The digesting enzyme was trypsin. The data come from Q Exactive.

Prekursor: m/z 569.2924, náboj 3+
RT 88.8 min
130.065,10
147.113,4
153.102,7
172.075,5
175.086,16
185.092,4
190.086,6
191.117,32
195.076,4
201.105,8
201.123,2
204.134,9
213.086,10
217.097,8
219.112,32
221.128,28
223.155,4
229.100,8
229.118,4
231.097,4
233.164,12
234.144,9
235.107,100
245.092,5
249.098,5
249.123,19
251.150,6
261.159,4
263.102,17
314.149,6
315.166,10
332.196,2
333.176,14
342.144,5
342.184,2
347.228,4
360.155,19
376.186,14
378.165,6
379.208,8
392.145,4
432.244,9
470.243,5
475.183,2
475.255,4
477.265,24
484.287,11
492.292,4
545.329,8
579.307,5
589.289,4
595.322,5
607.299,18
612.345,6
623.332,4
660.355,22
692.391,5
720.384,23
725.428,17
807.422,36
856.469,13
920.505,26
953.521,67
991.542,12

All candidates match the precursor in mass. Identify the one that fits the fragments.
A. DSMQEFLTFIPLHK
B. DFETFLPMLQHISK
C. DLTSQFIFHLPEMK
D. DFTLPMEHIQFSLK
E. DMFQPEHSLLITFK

Answer: B, DFETFLPMLQHISK.

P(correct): 99%
Assigned peaks: y1 = 147.113 | y2 = 234.144 | y3 = 347.228 | y4 = 484.287 | y5 = 612.345 | y6 = 725.428 | y7 = 856.469 | y8 = 953.521 | y8++ = 477.265 | b2 = 263.102 | b3 = 392.145 | y5-NH3 = 595.322 | b2-H2O = 245.092 | b4-H2O = 475.183 | a2 = 235.107 | int(LPM) = 342.184 | int(FET-H2O) = 360.155 | int(FET) = 378.165 | int(LQH) = 379.208 | int(PMLQ) = 470.243 | int(LQHI) = 492.292 | int(PMLQH) = 607.299 | int(PMLQHI) = 720.384